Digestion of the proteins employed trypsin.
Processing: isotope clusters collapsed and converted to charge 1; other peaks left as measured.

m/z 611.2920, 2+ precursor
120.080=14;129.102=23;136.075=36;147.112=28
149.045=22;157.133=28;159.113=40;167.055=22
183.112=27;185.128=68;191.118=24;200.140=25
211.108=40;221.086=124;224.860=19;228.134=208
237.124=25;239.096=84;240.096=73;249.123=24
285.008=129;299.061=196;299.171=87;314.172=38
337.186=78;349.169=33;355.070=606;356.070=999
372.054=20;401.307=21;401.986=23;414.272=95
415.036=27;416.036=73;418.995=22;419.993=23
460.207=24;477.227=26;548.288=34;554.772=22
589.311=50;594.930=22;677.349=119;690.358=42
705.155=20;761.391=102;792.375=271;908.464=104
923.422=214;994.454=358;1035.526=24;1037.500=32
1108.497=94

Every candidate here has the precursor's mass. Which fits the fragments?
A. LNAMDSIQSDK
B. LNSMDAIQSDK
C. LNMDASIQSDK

The answer is LNAMDSIQSDK, option A. Ion matches (b and y): 10 for A, 6 for B and 7 for C.

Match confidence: 99%
Peak labels: 129.102 = y(1)-H2O, 147.112 = y(1), 200.140 = a(2), 211.108 = b(2)-NH3, 228.134 = b(2), 299.171 = b(3), 349.169 = y(3), 460.207 = y(4)-NH3, 477.227 = y(4), 677.349 = y(6), 792.375 = y(7), 923.422 = y(8), 994.454 = y(9), 1108.497 = y(10)